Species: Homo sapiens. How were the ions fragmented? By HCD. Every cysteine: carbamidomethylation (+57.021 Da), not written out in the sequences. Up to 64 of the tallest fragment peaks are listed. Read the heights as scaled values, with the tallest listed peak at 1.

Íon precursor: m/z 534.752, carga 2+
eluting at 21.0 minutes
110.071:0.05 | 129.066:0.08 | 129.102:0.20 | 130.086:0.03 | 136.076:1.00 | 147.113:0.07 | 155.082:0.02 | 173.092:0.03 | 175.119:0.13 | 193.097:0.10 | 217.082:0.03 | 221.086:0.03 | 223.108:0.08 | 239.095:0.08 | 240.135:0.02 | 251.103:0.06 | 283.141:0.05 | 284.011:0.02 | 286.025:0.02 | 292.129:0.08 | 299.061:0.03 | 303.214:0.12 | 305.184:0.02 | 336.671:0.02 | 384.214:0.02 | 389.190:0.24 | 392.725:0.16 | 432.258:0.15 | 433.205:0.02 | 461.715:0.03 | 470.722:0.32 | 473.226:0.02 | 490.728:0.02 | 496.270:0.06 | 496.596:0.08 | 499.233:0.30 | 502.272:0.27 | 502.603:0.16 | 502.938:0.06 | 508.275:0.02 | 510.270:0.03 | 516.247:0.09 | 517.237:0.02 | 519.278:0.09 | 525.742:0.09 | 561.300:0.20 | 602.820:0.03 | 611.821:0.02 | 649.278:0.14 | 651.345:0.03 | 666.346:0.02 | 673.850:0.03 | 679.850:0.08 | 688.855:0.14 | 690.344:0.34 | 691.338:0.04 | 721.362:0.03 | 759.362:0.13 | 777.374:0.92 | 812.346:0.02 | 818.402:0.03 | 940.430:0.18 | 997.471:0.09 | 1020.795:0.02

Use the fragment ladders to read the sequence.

Precursor record: m/z 534.752 | charge 2+ | neutral mass 1067.489 Da.

Reading the y ions from the C-terminus, with water plus a proton (19.018) as the start:
y1 147.113: +128.095 = K
y2 303.214: +156.101 = R
y3 432.258: +129.044 = E
y4 561.300: +129.042 = E
y5 690.344: +129.044 = E
y6 777.374: +87.030 = S
y7 940.430: +163.056 = Y
y8 997.471: +57.041 = G
What remains between the final y ion and the whole peptide (MH+)? 71.03 = A

The b-ion series, read from the N-terminus, with a start of 1.007 (one proton):
b 129.066: +128.059 = a gap that may be Q, or A + G (this step gives no order)
b 292.129: +163.063 = Y

Assigned peptide AGYSEEERK, theoretical mass 1067.488 Da.

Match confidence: 0.99
Peak identities: b(2) = 129.066; y(1)-H2O = 129.102; y(1)-NH3 = 130.086; immonium Y = 136.076; y(1) = 147.113; int(SE) = 217.082; int(YS-CO) = 223.108; int(YS) = 251.103; b(3) = 292.129; y(2) = 303.214; y(5)-H2O²⁺ = 336.671; y(6)²⁺ = 389.190; y(3) = 432.258; y(7)-H2O²⁺ = 461.715; y(7)²⁺ = 470.722; y(8)²⁺ = 499.233; precursor-H2O²⁺ = 525.742; y(4) = 561.300; y(5) = 690.344; y(6)-H2O = 759.362; y(6) = 777.374; y(7) = 940.430; y(8) = 997.471